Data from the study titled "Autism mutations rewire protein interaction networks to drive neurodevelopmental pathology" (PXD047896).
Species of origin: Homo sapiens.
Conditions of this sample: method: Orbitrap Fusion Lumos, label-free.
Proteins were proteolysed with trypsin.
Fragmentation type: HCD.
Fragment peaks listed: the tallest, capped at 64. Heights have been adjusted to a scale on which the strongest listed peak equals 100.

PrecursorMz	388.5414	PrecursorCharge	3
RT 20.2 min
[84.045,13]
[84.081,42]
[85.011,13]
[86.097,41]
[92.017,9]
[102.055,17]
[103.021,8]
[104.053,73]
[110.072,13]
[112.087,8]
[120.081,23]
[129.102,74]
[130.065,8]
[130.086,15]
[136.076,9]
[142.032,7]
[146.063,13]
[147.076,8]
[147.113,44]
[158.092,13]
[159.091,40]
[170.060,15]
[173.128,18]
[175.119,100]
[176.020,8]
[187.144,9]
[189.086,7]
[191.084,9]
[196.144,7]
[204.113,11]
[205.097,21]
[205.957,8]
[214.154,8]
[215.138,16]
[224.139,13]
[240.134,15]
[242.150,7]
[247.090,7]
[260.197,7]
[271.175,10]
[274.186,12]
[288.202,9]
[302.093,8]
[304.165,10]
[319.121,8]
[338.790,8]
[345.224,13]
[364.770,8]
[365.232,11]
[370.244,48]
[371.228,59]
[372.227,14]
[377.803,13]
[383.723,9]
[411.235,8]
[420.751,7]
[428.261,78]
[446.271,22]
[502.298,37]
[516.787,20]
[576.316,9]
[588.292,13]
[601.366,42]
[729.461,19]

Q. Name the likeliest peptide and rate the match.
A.
  MSSEKVDVLR (99%)

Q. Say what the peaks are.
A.
175.119 → y1
104.053 → immonium M
370.244 → y3-NH3
601.366 → y5
84.081 → immonium K-NH3
86.097 → immonium L/I
502.298 → y4
516.787 → y9 2+
729.461 → y6
102.055 → immonium E
84.045 → immonium E-H2O
158.092 → y1-NH3
365.232 → y6 2+
271.175 → y2-NH3
288.202 → y2
191.084 → a2
112.087 → immonium R-NH3
420.751 → y7-H2O 2+

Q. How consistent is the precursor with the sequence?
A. Referenced to the computed m/z of 388.5411, the error is +0.7 ppm.

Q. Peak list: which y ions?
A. y1, y2, y4, y5, y6 and y9.